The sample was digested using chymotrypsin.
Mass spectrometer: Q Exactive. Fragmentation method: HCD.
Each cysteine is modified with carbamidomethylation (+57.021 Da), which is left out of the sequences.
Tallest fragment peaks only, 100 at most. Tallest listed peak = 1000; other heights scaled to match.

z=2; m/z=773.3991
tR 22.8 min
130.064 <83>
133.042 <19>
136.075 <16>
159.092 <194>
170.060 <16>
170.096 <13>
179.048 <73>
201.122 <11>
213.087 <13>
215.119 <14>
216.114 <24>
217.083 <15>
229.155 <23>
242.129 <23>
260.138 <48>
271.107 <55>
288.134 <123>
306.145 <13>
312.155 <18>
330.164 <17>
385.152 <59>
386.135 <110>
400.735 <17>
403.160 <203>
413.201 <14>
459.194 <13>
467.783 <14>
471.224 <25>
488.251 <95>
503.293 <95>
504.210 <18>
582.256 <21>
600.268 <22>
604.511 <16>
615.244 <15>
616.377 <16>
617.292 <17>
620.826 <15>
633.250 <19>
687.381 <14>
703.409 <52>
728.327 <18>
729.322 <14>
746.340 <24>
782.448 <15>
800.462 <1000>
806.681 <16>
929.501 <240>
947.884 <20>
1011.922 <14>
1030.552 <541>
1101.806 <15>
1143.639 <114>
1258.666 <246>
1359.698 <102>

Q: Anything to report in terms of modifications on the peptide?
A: Negative.

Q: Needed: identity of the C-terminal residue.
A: Leucine or isoleucine, symbol L/I.

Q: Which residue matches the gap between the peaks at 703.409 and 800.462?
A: Observed difference: 97.053. Matching residue: proline (P). Residue mass: 97.053.

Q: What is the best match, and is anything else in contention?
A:
  WTDITEPSIGRASL	99%

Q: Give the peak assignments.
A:
| m/z | ion |
|---|---|
| 503.293 | y5+ |
| 616.377 | y6+ |
| 703.409 | y7+ |
| 800.462 | y8+ |
| 400.735 | y8++ |
| 929.501 | y9+ |
| 1030.552 | y10+ |
| 1143.639 | y11+ |
| 1258.666 | y12+ |
| 1359.698 | y13+ |
| 288.134 | b2+ |
| 403.160 | b3+ |
| 617.292 | b5+ |
| 746.340 | b6+ |
| 201.122 | y2-H2O+ |
| 782.448 | y8-H2O+ |
| 620.826 | y12-H2O++ |
| 385.152 | b3-H2O+ |
| 728.327 | b6-H2O+ |
| 260.138 | a2+ |
| 217.083 | int TD |
| 312.155 | int TDI-H2O |
| 330.164 | int TDI |
| 159.092 | immonium W |

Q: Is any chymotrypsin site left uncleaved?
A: 1, after W1.

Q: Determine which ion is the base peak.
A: m/z 800.462 is assigned as y8+, that is, the last 8 residues (PSIGRASL), charge 1+.

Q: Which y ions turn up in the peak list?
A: y5, y6, y7, y8, y9, y10, y11, y12 and y13.